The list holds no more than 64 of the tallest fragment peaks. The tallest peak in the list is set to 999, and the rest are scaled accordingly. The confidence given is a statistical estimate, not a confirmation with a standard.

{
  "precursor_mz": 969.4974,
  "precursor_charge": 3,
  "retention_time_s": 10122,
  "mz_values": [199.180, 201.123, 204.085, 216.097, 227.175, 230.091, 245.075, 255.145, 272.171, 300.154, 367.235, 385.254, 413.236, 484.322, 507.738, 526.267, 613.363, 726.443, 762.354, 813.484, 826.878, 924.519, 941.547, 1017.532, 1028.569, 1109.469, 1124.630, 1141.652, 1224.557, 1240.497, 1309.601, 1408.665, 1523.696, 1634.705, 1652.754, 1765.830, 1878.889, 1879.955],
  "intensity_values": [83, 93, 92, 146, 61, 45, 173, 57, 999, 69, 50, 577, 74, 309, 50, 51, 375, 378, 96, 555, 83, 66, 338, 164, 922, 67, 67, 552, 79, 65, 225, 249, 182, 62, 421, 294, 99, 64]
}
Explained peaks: 272.17 (y2 +PR), 385.25 (y3 +I), 484.32 (y4 +V), 613.36 (y5 +E), 726.44 (y6 +L), 813.48 (y7 +S), 941.55 (y8 +Q), 1028.57 (y9 +S), 1141.65 (y10 +L), 300.15 (b3 +EGI), 413.24 (b4 +L), 1309.60 (b12), 1408.67 (b13 +V), 1523.70 (b14 +D), 762.35 (b14²⁺), 1652.75 (b15 +E), 826.88 (b15²⁺), 1765.83 (b16 +I), 1878.89 (b17 +L), 255.15 (y2-NH3), 924.52 (y8-NH3), 1124.63 (y10-NH3), 526.27 (b5-H2O), 199.18 (internal IL-CO), 201.12 (internal LS), 216.10 (internal SQ), 227.18 (internal IL), 245.08 (internal DE)
Sequence: EGILMAVDHLDDVDEILSQSLEVIPR [99%]
Molecular formula: C126H208N32O44S
Calculated monoisotopic mass: 2905.4743 Da
Measured neutral mass: 2905.470 Da
Residues whose order the peaks leave open: E1-I3, M5-D12, P25-R26

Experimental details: Species of origin: Saccharomyces cerevisiae. Sample details: material: whole cell lysate, affinity pulldown eluate; medium: YPD; time: mid-exponential phase. Peptides were generated by digestion with trypsin. Spectra from Q Exactive.